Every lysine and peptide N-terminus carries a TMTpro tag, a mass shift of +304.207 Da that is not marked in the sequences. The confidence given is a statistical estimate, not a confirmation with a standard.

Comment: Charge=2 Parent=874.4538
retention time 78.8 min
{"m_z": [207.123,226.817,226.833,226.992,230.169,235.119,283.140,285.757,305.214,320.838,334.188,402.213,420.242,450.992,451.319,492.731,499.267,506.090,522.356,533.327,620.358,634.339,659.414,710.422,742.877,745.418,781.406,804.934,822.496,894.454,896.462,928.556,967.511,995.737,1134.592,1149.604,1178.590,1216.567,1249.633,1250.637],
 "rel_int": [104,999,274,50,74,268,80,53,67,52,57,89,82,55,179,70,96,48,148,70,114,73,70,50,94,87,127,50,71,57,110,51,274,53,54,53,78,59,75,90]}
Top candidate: DISFEAPNAPHVF
Posterior probability: 0.99
Formula: C75[13C]7H119N17[15N]2O23 | Precursor error: +1.6 ppm | Observed mass: 1746.893 Da
Ion assignments: int(APN) = 283.140; whole tag = 305.214; int(PHV) = 334.188; y3+ = 402.213; b1+ = 420.242; y4+ = 499.267; b2+ = 533.327; b3+ = 620.358; y7+ = 781.406; b5+ = 896.462; b6+ = 967.511; b8+ = 1178.590; b9+ = 1249.633; b9+ 13C = 1250.637

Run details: For digestion, trypsin was used. The experiment used Orbitrap Fusion Lumos as its mass spectrometer.